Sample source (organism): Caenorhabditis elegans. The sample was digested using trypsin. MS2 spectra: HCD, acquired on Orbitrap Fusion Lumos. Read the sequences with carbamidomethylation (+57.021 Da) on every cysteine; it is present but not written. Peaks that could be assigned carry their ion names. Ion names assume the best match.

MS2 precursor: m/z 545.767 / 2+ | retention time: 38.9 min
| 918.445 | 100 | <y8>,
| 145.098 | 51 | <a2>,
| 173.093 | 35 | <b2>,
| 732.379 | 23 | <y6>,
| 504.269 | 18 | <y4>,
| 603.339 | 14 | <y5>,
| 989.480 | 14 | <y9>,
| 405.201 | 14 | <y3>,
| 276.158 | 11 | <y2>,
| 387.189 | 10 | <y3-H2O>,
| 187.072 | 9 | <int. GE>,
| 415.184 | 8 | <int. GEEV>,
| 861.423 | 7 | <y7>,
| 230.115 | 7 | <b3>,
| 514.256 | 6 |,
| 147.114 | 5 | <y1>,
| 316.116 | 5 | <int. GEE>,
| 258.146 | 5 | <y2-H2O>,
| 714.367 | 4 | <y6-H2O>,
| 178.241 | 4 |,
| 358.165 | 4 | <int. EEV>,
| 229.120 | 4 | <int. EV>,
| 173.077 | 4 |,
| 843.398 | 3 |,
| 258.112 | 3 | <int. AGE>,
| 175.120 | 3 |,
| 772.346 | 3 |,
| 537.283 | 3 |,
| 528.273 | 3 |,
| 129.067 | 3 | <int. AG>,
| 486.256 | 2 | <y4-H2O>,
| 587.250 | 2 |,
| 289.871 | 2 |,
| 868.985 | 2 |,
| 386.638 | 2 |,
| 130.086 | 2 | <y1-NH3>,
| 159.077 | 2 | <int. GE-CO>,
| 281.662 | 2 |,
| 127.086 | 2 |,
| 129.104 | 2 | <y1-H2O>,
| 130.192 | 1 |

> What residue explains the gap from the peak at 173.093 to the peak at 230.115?
That is a gap of 57.022, so it matches glycine (G) (residue mass 57.021).

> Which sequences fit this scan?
{"TAGEEVVEEK": 0.99}

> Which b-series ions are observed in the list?
b2 and b3.

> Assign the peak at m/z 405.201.
The ion y3 accounts for m/z 405.201: the last 3 residues (EEK), charge 1+.